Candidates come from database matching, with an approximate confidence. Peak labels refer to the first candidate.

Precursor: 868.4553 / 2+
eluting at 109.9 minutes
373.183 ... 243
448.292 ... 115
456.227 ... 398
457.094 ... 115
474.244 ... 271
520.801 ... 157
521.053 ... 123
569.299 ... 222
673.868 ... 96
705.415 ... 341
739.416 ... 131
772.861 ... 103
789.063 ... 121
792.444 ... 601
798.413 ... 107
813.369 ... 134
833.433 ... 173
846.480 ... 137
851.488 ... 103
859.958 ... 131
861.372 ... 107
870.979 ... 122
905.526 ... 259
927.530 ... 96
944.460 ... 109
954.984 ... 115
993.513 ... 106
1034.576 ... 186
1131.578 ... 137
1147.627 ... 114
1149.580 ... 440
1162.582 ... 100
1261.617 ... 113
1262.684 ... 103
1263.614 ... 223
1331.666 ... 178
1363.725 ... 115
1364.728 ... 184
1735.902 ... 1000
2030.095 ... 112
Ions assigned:
705.415 y7
792.444 y8 +S
905.526 y9 +I
1034.576 y10 +E
1149.580 y11 +D
1262.684 y12 +I
1363.725 y13 +T
373.183 b3 +GW[Oxidation]I
474.244 b4 +T
944.460 b8
1131.578 y11-H2O
673.868 y13-NH3^2
456.227 b4-H2O
569.299 b5-H2O
813.369 b7-H2O
859.958 precursor-NH3^2
1735.902 precursor
1364.728 y13 iso1
Candidate: GW[Oxidation]ITIDEISGSIITSK 40%

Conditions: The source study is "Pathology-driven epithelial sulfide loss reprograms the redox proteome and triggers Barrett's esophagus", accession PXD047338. The sample comes from Homo sapiens. Recorded for this sample: material: esophageal biopsy. The digestion used trypsin. Analysis was carried out on timsTOF Pro 2.